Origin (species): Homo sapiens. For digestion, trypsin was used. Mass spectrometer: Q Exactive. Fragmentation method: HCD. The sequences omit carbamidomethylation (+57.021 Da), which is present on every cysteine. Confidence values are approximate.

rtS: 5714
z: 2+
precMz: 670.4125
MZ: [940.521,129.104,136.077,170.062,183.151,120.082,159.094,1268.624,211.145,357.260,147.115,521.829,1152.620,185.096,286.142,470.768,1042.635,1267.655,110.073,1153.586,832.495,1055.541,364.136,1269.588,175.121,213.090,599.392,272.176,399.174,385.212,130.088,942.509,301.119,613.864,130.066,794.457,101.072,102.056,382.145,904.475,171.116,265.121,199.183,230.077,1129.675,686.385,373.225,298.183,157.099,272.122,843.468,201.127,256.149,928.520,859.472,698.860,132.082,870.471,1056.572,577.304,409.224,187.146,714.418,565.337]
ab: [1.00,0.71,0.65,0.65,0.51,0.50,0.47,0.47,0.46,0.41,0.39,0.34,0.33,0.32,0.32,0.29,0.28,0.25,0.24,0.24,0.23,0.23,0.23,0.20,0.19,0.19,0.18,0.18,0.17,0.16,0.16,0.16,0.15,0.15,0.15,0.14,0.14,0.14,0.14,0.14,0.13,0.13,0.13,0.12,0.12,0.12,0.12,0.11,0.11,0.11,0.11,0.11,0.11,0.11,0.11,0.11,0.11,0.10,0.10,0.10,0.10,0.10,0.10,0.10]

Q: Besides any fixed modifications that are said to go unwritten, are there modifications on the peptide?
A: No, nothing to report.

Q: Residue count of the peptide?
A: Its length is 13 residues.

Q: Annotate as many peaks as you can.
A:
y1: 147.12
y8: 832.50
y10: 1042.64
y10²⁺: 521.83
y11: 1129.68
y12²⁺: 613.86
b2: 211.15
b6: 565.34
b9: 870.47
y1-H2O: 129.10
y1-NH3: 130.09
a2: 183.15
immonium Y: 136.08

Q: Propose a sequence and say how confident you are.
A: IPSPLGYAAIPIK
Conf.: near certain, 99%

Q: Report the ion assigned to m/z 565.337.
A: The annotation at m/z 565.337 is b6, which stands for the first 6 residues (IPSPLG), charge 1+.

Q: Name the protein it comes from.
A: Ribosomal RNA-processing protein 7 homolog A (RRP7A, Q9Y3A4), residues 17 to 29.

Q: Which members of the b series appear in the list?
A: b2, b6 and b9.

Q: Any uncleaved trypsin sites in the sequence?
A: No missed cleavages.